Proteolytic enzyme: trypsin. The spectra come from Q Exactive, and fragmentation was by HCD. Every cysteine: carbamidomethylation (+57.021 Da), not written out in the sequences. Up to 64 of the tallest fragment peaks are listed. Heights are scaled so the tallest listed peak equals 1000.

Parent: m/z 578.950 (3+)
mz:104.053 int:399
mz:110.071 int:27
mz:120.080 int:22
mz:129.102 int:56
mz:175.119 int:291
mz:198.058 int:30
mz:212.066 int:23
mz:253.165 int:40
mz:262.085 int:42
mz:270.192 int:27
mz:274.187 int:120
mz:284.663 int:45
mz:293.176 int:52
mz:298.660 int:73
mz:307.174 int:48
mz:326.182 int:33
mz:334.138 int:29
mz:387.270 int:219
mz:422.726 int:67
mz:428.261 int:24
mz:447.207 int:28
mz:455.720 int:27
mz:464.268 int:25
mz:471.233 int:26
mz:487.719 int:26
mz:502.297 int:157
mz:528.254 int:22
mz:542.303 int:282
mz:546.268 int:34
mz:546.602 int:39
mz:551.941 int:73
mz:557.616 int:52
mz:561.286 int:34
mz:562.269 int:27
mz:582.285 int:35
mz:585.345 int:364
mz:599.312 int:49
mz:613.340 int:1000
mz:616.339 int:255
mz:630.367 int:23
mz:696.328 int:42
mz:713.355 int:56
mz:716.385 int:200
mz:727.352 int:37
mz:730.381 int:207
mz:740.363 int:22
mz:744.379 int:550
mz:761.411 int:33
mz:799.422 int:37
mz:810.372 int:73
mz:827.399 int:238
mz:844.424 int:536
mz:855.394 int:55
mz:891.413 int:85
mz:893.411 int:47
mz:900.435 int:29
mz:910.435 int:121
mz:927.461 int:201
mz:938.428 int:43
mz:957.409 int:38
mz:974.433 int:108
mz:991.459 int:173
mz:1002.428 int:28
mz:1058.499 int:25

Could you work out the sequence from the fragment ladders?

The precursor is at m/z 578.950, its charge is 3+, and its neutral mass is 1733.828 Da.

y series | from C-terminus | start H2O + H+ (19.018):
y1 175.119: +156.101 = R
y2 274.187: +99.068 = V
y3 387.270: +113.083 = L/I
y4 502.297: +115.027 = D
y5 616.339: +114.042 = N
y6 730.381: +114.042 = N
y7 844.424: +114.043 = N
y8 991.459: +147.035 = M(+15.99)
MH+ minus the last y ion: 743.38 = a gap (residues unknown)

b-ion series, N-terminus onward, starting at 1.007 (a proton):
b2 270.192: +269.185 = a gap that fits L/I + R (order open)
b4 428.261: +158.069 = a gap that fits A + S, or G + T (order open)
b5 542.303: +114.042 = N
b6 613.340: +71.037 = A
b7 744.379: +131.039 = M
b8 891.413: +147.034 = M(+15.99)

Combined: (269.185 Da)(158.069 Da)NAMM(+15.99)NNNDLVR. These steps give only the mass of each gap. L is written for L/I.

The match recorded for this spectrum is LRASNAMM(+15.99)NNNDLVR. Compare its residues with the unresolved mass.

269.185 Da is LR, whose residues add up to 269.185.
158.069 Da is AS, whose residues add up to 158.069.
Calculated mass 1733.830 Da; observed 1733.828 Da.

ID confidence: 0.99
Identified fragments: 104.053 -> imm M | 175.119 -> y(1) | 253.165 -> b(2)-NH3 | 262.085 -> internal-M(+15.99)N | 270.192 -> b(2) | 274.187 -> y(2) | 298.660 -> b(6)-NH3²⁺ | 307.174 -> b(6)²⁺ | 387.270 -> y(3) | 428.261 -> b(4) | 487.719 -> y(8)-NH3²⁺ | 502.297 -> y(4) | 542.303 -> b(5) | 557.616 -> precursor-CH4SO³⁺ | 585.345 -> a(6) | 599.312 -> y(5)-NH3 | 613.340 -> b(6) | 616.339 -> y(5) | 713.355 -> y(6)-NH3 | 716.385 -> a(7) | 727.352 -> b(7)-NH3 | 730.381 -> y(6) | 744.379 -> b(7) | 827.399 -> y(7)-NH3 | 844.424 -> y(7) | 891.413 -> b(8) | 927.461 -> y(8)-CH4SO | 974.433 -> y(8)-NH3 | 991.459 -> y(8) | 1058.499 -> y(9)-CH4SO